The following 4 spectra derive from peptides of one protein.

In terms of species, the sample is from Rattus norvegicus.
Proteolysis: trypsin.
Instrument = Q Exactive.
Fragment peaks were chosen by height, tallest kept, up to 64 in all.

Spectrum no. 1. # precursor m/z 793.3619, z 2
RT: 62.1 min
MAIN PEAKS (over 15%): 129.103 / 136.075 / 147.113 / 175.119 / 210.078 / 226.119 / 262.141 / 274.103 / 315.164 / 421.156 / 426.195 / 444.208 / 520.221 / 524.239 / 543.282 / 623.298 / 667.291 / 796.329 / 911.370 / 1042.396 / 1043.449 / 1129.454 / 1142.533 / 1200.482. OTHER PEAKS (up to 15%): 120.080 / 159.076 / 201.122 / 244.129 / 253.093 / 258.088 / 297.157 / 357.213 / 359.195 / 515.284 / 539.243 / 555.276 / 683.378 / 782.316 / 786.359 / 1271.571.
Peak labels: y1 +K (147.113) | y2 +D (262.141) | y4 +FD (524.239) | y5 +V (623.298) | y6 +Y (786.359) | y8 +PC(+57.02) (1043.449) | y9 +V (1142.533) | y10 +E (1271.571) | b3 +ADK (315.164) | b4 +E (444.208) | b5 +V (543.282) | y1-18 (129.103) | y2-18 (244.129) | b3-18 (297.157) | b4-18 (426.195) | a2 (159.076) | a5 (515.284) | internal-KEV (357.213) | internal-PC(+57.02)Y (421.156) | internal-VPC(+57.02)Y (520.221) | internal-PC(+57.02)YVF (667.291) | internal-PC(+57.02)YVFD (782.316) | immonium F (120.080) | immonium Y (136.075)
Matches:
* ADKEVPC(+57.02)YVFDDK (prob. 99%)
Looks chimeric with: TGDIASMDEQGFC(+57.02)R, 2+, precursor 793.83. Ions: y1 (175.119) | b3 (274.103) | y4 (539.243) | y7 (911.370) | y10 (1200.482)

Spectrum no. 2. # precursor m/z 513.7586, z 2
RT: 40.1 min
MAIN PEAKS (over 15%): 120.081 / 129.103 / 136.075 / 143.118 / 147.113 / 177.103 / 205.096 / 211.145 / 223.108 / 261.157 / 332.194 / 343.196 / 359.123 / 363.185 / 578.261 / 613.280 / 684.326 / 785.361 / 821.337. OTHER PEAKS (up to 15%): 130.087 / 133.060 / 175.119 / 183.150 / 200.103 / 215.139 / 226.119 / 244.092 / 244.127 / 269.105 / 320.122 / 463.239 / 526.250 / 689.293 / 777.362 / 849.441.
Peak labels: y1 +K (147.113) | y3 +SE (363.185) | y4 +Y (526.250) | y5 +S (613.280) | y6 +A (684.326) | y7 +T (785.361) | b4 (343.196) | y1-18 (129.103) | y1-17 (130.087) | immonium Y (136.075)
Matches:
* AGITASYSEK (prob. 99%)

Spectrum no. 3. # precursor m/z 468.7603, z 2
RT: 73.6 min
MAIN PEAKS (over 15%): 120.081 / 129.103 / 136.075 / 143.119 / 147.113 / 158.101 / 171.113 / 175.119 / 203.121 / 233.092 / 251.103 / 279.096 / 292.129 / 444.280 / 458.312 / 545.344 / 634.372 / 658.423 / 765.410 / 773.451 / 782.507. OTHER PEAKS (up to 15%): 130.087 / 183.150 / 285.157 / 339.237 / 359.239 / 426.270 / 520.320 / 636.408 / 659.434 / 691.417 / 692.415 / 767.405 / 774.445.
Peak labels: y1 +R (175.119) | y3 +LA (359.239) | y4 +V (458.312) | y5 +S (545.344) | y6 +L (658.423) | y7 +D (773.451) | b2 +YD (279.096) | a2 (251.103) | immonium Y (136.075)
Matches:
* YDLSVLAR (prob. 99%)

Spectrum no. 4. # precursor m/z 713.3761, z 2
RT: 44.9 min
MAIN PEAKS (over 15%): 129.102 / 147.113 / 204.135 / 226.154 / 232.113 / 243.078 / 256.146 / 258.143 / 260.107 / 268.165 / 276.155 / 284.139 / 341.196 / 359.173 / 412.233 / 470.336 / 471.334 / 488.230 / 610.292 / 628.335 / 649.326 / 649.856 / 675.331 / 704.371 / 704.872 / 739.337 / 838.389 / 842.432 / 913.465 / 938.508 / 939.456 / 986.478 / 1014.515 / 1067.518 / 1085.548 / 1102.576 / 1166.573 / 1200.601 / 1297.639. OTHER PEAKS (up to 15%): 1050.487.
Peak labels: y1 +K (147.113) | y2 +G (204.135) | y3 +H (341.196) | y6 +TSV (628.335) | y8 +VD (842.432) | y9 +A (913.465) | y10 +T (1014.515) | y11 +W (1200.601) | y12 +P (1297.639) | y12(2+) (649.326) | b2 +KP (226.154) | b3 +W (412.233) | b9 (986.478) | b10 +V (1085.548) | y1-18 (129.102) | parent-18(2+) (704.371) | parent-17(2+) (704.872)
Matches:
* KPWTAVDTSVHGK (prob. 99%)

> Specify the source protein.
Cation-independent mannose-6-phosphate receptor (Igf2r, G3V824).